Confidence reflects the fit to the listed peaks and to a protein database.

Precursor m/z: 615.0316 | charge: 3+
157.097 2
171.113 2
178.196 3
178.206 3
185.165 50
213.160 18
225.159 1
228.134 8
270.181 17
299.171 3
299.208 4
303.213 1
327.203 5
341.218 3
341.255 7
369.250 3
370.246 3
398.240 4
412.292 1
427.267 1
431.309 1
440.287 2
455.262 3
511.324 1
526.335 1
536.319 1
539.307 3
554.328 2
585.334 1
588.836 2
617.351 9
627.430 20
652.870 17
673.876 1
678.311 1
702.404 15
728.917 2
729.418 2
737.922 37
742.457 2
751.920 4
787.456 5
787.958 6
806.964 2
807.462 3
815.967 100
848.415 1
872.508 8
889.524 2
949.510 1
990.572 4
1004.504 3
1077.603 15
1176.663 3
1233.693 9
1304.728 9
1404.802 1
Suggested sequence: VIGVAVAGVSTFDPVKRK
Confidence in the match: 0.99
Lower-ranked matches: none found
Mods: none
Calculated mass: 1842.0727 Da
Precursor mass error: +0.1 ppm
Backbone bonds with an ion: 15 of 17
Neutral mass: 1842.073 Da
Explained peaks: 303.213 y2; 431.309 y3; 627.430 y5; 742.457 y6; 889.524 y7; 990.572 y8; 1077.603 y9; 539.307 y9++; 1176.663 y10; 588.836 y10++; 1233.693 y11; 617.351 y11++; 1304.728 y12; 652.870 y12++; 702.404 y13++; 737.922 y14++; 787.456 y15++; 815.967 y16++; 872.508 y17++; 213.160 b2; 270.181 b3; 369.250 b4; 440.287 b5; 728.917 y14-H2O++; 806.964 y16-H2O++; 185.165 a2; 341.255 a4; 412.292 a5; 157.097 int GV; 171.113 int IG; 228.134 int GVA; 299.171 int AVAG; 327.203 int GVAV; 341.218 int IGVA; 729.418 y14-H2O++ isotope; 787.958 y15++ isotope; 807.462 y16-H2O++ isotope

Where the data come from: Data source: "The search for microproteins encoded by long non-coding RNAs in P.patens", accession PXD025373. Sample from Physcomitrium patens. Conditions of this sample: material: gametophore; extract: endogenous peptides. No protease step here; the peptides were measured undigested. How were the spectra acquired? On Q Exactive HF, using HCD.